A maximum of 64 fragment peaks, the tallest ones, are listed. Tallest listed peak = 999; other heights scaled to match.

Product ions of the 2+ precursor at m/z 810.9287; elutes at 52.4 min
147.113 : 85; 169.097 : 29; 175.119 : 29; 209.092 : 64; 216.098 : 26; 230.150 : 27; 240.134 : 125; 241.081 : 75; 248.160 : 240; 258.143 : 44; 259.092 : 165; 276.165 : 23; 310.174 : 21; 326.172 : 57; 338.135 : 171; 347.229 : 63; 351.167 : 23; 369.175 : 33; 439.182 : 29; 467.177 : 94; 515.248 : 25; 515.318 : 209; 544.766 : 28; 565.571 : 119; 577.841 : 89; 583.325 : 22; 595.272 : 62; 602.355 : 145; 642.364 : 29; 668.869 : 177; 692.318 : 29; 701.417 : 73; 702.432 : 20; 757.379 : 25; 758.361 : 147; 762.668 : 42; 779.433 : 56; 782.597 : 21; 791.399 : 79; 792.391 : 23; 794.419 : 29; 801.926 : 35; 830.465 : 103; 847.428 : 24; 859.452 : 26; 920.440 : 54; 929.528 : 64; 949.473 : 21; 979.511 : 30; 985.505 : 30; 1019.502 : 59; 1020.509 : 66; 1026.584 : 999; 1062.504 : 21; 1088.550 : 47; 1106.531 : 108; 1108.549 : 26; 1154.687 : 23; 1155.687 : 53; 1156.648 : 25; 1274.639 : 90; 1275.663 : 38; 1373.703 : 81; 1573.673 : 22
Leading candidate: (-17.03)-QPEEKPVEVSPAVTK (99%)
PTMs: cyclisation to pyroglutamate on the N-terminus
Elemental formula: C72H117N17O25
Share of listed intensity explained: 75%
From protein: Spartin (SPART, Q8N0X7)
Observed mass: 1619.843 Da
Assignments: [(147.113, "y1"), (169.097, "int. PA"), (209.092, "b2"), (230.150, "y2-H2O"), (240.134, "int. EK-H2O"), (241.081, "int. EE-H2O"), (248.160, "y2"), (258.143, "int. EK"), (259.092, "int. EE"), (326.172, "int. PVE"), (338.135, "b3"), (347.229, "y3"), (439.182, "a4"), (467.177, "b4"), (515.318, "y5"), (544.766, "b10-H2O²⁺"), (577.841, "y11²⁺"), (595.272, "b5"), (602.355, "y6"), (642.364, "y12²⁺"), (692.318, "b6"), (701.417, "y7"), (791.399, "b7"), (801.926, "precursor-H2O²⁺"), (830.465, "y8"), (920.440, "b8"), (929.528, "y9"), (1019.502, "b9"), (1020.509, "b9 isotope"), (1026.584, "y10"), (1106.531, "b10"), (1154.687, "y11"), (1274.639, "b12"), (1373.703, "b13")]

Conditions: The analysed material came from Homo sapiens. Conditions of this sample: strain: NB4; material: cells; medium: RPMI-1640; method: label-free nanoLC-MS/MS, Q Exactive, Top10 HCD. Tandem mass spectra were obtained by HCD.